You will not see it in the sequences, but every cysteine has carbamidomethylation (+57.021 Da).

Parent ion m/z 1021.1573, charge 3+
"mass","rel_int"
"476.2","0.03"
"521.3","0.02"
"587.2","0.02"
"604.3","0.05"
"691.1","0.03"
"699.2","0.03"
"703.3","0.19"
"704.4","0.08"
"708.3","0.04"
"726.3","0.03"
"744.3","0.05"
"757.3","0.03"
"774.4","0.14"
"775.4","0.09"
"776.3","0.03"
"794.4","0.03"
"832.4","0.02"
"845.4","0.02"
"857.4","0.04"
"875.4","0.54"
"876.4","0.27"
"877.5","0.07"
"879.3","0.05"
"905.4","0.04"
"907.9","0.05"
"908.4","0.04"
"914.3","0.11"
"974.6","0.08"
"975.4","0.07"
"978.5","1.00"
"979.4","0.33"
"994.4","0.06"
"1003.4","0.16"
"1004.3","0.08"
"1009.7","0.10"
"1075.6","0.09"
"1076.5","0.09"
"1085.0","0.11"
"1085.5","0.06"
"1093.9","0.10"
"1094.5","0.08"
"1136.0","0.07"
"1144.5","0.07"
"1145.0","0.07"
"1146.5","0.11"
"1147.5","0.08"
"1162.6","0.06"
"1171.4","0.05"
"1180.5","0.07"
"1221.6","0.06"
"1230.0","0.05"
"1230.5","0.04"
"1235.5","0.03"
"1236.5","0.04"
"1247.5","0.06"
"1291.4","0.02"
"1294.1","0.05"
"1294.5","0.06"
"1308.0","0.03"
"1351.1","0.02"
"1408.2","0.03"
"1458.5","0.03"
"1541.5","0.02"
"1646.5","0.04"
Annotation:
m/z 476.2: y4
m/z 604.3: y5 +Q
m/z 703.3: y6 +V
m/z 774.4: y7 +A
m/z 875.4: y8 +T
m/z 974.6: y9 +V
m/z 1075.6: y10 +T
m/z 1146.5: y11 +A
m/z 1247.5: y12 +T
m/z 914.3: y18^2+
m/z 978.5: y19^2+ +E
m/z 879.3: b8
m/z 1235.5: b12
m/z 907.9: b18^2+
m/z 1093.9: b22^2+
m/z 1144.5: b23^2+ +T
m/z 587.2: y5-NH3
m/z 1085.0: b22-H2O^2+
m/z 704.4: y6 13C
m/z 876.4: y8 13C
m/z 1147.5: y11 13C
Putative IDs:
- GFDEATEEGGIEPAKDPATATVTAVQNNTK - 0.99
Chemical formula: C129H205N35O51
Monoisotopic mass: 3060.4524 Da
Share of listed intensity explained: 57%
Measured neutral mass: 3060.450 Da
Residues whose order the peaks leave open: G1-E8, G9-I11, P13-A18, N27-K30

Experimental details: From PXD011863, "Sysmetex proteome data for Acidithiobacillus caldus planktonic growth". Sample organism: Acidithiobacillus caldus. Sample conditions: material: planktonic cells. Enzyme used for proteolysis: trypsin. Instrument = LTQ Orbitrap Elite. Low-resolution MS/MS; allow 0.5 m/z on fragment masses.